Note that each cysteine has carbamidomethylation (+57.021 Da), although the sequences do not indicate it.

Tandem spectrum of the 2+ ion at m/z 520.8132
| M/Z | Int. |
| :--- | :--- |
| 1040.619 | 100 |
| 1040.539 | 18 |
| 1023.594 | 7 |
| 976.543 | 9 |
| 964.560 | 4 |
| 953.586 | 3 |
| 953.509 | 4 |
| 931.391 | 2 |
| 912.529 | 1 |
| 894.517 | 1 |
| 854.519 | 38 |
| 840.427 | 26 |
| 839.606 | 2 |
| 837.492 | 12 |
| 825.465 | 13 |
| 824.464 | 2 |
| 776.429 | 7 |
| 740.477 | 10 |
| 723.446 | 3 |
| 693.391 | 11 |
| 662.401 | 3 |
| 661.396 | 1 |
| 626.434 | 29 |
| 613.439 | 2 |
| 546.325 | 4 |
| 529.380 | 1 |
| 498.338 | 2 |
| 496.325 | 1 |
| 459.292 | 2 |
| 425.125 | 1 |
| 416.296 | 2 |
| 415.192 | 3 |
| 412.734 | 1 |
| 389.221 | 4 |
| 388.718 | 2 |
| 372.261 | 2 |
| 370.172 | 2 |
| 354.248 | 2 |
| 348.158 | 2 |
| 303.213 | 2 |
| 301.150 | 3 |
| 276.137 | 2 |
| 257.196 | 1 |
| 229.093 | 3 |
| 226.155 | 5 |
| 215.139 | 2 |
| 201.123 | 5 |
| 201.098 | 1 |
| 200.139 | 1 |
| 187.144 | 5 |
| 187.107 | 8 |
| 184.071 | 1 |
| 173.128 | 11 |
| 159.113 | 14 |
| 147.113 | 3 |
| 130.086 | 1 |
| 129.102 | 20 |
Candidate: SVNNPILRK
How sure: 99%
Mods: none
Formula: C45H81N15O13
Intensity explained: 59%
Cleavages seen: 8 of 8
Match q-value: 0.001
Organism: Homo sapiens
Residues whose order the peaks leave open: none
Explained peaks: 1040.62 -> parent; 854.52 -> y7; 626.43 -> y5; 129.10 -> y1-H2O; 159.11 -> a2; 837.49 -> y7-NH3; 740.48 -> y6; 187.11 -> b2; 301.15 -> b3; 415.19 -> b4; 953.59 -> y8; 723.45 -> y6-NH3; 147.11 -> y1; 303.21 -> y2; 416.30 -> y3; 130.09 -> y1-NH3; 894.52 -> b8; 529.38 -> y4

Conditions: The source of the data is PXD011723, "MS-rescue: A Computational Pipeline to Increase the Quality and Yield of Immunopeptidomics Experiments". The sample is from Homo sapiens. Measurement was carried out with no protease digestion. For these measurements the instrument was Orbitrap Fusion Lumos.